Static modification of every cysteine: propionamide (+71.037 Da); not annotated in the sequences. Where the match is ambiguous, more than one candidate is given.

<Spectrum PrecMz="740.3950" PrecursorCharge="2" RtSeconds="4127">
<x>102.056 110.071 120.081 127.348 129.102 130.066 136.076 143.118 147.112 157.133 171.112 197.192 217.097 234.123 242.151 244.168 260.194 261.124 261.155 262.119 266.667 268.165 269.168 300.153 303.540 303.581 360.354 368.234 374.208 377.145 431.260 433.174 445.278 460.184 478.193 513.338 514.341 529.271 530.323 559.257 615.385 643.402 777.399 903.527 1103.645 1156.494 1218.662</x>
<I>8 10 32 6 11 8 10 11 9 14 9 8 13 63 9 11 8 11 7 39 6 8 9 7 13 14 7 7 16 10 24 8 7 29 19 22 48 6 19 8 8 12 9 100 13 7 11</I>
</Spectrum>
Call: NFN(deam)TVPYIVGINK
ID confidence: secure, 99%
Modifications: deamidation on N3; Mass error: -1.0 ppm; Intensity explained: 59%; Bonds covered: 8 of 12; Observed mass: 1478.775 Da; Residues whose order the peaks leave open: N1-F2, P6-I8, G10-I11
Annotated peaks: F immonium 120.081 | y1-H2O 129.102 | Y immonium 136.076 | GI-CO internal 143.118 | y1 147.112 | GI internal 171.112 | a2 234.123 | PY internal 261.124 | y2 261.155 | b2 262.119 | PYI internal 374.208 | b3 377.145 | y4 431.260 | b4-H2O 460.184 | b4 478.193 | y5 530.323 | y8 903.527 | y10 1103.645 | y11 1218.662

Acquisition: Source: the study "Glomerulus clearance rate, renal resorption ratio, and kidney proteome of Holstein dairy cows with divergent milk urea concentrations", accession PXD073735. Source species: Bos taurus. Sample conditions: strain: German Holstein; material: kidney cortex and medulla; medium: total mixed ration, 15% crude protein. Protein digestion was performed with trypsin. The experiment used Q Exactive HF as its mass spectrometer.